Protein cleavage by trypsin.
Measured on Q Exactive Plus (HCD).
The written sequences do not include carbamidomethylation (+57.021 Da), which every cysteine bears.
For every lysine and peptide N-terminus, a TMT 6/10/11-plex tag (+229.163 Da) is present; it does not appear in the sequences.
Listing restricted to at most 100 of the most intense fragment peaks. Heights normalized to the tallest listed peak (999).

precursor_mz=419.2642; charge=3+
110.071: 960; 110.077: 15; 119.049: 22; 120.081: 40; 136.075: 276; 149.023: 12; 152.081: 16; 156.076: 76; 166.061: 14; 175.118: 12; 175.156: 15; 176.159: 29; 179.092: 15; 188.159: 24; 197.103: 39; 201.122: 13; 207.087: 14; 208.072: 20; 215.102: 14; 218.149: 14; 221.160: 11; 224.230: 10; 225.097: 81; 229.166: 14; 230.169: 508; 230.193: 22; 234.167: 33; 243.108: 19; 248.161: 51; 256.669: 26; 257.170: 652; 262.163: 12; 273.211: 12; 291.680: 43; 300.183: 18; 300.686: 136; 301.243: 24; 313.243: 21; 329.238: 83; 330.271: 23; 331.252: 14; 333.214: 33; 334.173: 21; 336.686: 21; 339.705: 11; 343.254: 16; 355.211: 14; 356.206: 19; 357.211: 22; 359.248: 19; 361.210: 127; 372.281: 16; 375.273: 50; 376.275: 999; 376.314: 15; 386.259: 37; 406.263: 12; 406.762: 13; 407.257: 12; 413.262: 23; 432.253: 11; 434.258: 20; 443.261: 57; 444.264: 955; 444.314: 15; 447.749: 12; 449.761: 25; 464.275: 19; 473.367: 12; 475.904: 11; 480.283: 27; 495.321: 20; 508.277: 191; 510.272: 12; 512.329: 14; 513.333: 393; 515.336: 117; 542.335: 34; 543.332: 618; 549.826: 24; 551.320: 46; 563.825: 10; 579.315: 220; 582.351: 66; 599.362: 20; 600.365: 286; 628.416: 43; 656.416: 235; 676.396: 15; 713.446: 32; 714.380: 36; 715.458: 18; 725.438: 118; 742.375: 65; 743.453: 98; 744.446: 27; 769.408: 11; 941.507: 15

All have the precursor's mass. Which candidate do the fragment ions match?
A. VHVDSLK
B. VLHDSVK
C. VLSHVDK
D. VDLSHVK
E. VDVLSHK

Choice E, VDVLSHK.

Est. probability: 99%
Annotated peaks: 376.275 y1; 110.071 immonium H; 444.264 b2; 257.170 y2(2+); 543.332 b3; 230.169 cleaved tag; 513.333 y2; 600.365 y3; 656.416 b4; 300.686 y3(2+); 725.438 b5-18; 515.336 a3; 743.453 b5; 329.238 b1; 225.097 int(SH); 582.351 y3-18; 628.416 a4; 291.680 y3-18(2+); 197.103 int(SH-28); 713.446 y4; 301.243 a1; 413.262 p-18(3+); 495.321 y2-18; 359.248 y1-17; 464.275 y6(2+); 715.458 a5; 207.087 int(SH-18); 215.102 int(DV); 201.122 int(LS); 406.762 y5(2+)